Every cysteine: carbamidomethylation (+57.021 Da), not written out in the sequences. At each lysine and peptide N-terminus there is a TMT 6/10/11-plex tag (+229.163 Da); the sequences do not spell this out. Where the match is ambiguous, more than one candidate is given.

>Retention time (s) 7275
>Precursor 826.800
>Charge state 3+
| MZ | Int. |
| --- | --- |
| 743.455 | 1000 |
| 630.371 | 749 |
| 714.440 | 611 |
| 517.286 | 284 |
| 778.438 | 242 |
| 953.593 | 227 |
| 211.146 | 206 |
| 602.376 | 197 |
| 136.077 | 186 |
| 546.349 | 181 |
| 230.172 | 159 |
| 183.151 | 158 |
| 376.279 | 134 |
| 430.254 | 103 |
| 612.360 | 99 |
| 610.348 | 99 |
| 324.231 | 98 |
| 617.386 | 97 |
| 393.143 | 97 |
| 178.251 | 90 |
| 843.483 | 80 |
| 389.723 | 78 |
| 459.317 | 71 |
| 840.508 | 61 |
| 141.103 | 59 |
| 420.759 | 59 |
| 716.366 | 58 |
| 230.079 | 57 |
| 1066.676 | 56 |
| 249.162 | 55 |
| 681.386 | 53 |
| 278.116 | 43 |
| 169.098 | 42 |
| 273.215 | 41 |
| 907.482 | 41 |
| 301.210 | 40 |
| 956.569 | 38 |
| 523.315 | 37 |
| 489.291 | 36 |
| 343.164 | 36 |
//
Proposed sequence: AESLIPLLYNDLEPASM(ox)K 99%
Modified residues: oxidation on M17; Calculated mass: 2477.3493 Da; Matched intensity: 97%; Backbone bonds with an ion: 14 of 17; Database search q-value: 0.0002; Protein match: 4-diphosphocytidyl-2-C-methyl-D-erythritol kinase (ispE, B8FY51); Neutral mass: 2477.378 Da; Stretches of unproven order: Y9-L12
Marked peaks: 376.28 = y(1), 523.32 = y(2), 610.35 = y(3), 681.39 = y(4), 778.44 = y(5), 389.72 = y(5)++, 907.48 = y(6), 301.21 = b(1), 430.25 = b(2), 517.29 = b(3), 630.37 = b(4), 743.46 = b(5), 840.51 = b(6), 953.59 = b(7), 1066.68 = b(8), 459.32 = y(2)-CH4SO, 546.35 = y(3)-CH4SO, 617.39 = y(4)-CH4SO, 714.44 = y(5)-CH4SO, 843.48 = y(6)-CH4SO, 956.57 = y(7)-CH4SO, 612.36 = b(4)-H2O, 273.22 = a(1), 489.29 = a(3), 602.38 = a(4), 141.10 = internal-PA-CO, 169.10 = internal-PA, 183.15 = internal-IP-CO, 211.15 = internal-IP, 230.08 = internal-ND, 278.12 = internal-YN, 324.23 = internal-LIP, 343.16 = internal-NDL, 393.14 = internal-YND, 716.37 = internal-PLLYND, 136.08 = Imm-Y, 230.17 = tag ion

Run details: The sample is from Desulfitobacterium hafniense DCB-2. Sample details: strain: DCB-2; material: cells; extract: OFF-Gel peptide fraction; fraction: 01. Proteins were subjected to digestion with trypsin. MS instrument: Orbitrap Fusion Lumos | fragmentation: HCD.